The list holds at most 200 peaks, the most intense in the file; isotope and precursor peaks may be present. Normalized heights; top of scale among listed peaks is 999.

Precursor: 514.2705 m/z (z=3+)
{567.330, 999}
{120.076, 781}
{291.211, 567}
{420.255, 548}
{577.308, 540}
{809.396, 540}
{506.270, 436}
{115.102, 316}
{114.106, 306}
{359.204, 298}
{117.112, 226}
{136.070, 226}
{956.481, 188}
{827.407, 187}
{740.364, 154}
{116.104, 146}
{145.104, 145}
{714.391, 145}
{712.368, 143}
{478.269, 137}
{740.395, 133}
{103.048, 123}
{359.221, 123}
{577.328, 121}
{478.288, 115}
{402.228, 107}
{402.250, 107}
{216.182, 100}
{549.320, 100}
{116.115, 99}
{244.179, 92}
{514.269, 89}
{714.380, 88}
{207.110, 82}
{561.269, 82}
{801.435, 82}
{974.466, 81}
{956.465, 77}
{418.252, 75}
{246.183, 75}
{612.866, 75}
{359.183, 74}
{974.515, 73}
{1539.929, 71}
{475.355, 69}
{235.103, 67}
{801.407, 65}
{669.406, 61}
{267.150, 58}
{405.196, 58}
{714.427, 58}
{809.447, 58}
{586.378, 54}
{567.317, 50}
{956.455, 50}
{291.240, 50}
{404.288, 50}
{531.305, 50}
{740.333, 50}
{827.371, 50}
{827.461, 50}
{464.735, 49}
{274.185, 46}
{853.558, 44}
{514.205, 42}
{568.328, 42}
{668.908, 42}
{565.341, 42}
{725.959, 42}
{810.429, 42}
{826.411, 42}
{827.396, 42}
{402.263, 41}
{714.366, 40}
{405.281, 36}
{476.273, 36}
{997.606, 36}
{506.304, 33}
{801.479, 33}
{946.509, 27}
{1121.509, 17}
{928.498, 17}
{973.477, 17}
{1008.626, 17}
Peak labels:
291.21  y(1)
420.26  y(2)
567.33  y(3)
714.39  y(4)
801.44  y(5)
244.18  b(1)
359.20  b(2)
506.27  b(3)
577.31  b(4)
740.36  b(5)
827.41  b(6)
974.47  b(7)
274.19  y(1)-NH3
402.25  y(2)-H2O
549.32  y(3)-H2O
809.40  b(6)-H2O
956.47  b(7)-H2O
216.18  a(1)
478.27  a(3)
514.27  precursor³⁺
114.11  reporter ion
115.10  reporter ion
116.10  reporter ion
116.12  reporter ion
117.11  reporter ion
568.33  y(3) iso1
Interpretation: [iTRAQ4plex]-VDFAYSFFEK[iTRAQ4plex], probability 99%
Modifications: an iTRAQ 4-plex tag on the N-terminus and an iTRAQ 4-plex tag on K10
Chemical formula: C70[13C]6H105N13[15N]2O19
Monoisotopic mass: 1539.7853 Da
Mass error: +2.8 ppm
Explained intensity: 58%
Cleavages seen: 9 of 9
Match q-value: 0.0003
Stretches of unproven order: none

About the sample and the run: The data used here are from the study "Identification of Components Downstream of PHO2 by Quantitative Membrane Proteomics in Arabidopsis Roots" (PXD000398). The biological source of the sample is Arabidopsis thaliana. Cleaved with trypsin. Measured on TripleTOF 5600.